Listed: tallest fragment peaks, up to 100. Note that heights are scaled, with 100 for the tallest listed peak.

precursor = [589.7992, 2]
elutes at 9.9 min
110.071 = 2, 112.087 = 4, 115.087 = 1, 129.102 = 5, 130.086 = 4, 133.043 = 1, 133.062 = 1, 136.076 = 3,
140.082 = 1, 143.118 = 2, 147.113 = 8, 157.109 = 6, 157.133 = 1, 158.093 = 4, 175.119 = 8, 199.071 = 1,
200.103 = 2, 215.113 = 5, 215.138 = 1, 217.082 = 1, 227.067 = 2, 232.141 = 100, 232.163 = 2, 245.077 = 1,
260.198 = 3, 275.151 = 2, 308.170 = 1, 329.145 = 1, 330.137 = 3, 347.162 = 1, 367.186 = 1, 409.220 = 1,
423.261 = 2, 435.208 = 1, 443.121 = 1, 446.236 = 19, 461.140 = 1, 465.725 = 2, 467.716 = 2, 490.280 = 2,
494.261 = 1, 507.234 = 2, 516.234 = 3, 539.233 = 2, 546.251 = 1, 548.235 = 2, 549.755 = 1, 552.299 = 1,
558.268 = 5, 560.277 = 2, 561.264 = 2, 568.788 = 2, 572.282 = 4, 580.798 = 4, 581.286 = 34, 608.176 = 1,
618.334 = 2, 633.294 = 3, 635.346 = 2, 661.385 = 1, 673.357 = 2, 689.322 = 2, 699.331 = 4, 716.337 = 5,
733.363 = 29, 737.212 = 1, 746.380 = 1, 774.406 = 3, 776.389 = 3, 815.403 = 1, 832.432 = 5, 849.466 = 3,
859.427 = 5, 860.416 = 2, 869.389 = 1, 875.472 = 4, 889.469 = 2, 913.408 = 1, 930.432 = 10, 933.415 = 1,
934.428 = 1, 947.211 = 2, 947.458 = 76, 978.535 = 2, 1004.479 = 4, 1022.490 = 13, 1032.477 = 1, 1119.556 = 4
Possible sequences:
  RYGIQDVDGR (prob. 0.99)
Elemental formula: C49H79N17O17
Precursor error: -0.1 ppm
Matched intensity: 73%
Observed mass: 1177.584 Da
Stretches of unproven order: G3-I4
Peaks accounted for: R-NH3 immonium 112.087 | Y immonium 136.076 | y1-H2O 157.109 | y1-NH3 158.093 | y1 175.119 | y2-NH3 215.113 | y2 232.141 | y3-NH3 330.137 | b6²⁺ 367.186 | y4 446.236 | b4 490.280 | y5 561.264 | prec-H2O²⁺ 580.798 | prec-NH3²⁺ 581.286 | b5 618.334 | y6 689.322 | b6-NH3 716.337 | b6 733.363 | b7-NH3 815.403 | b7 832.432 | y8 859.427 | b8-NH3 930.432 | b8 947.458 | b9 1004.479 | y9 1022.490

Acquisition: Organism: Scophthalmus maximus. Experimental condition: material: liver lipid droplets; time: 48 hours post-injection; treatment: PBS injection (control). Digestion was done with trypsin. Mass spectrometer Q Exactive HF, fragmentation HCD.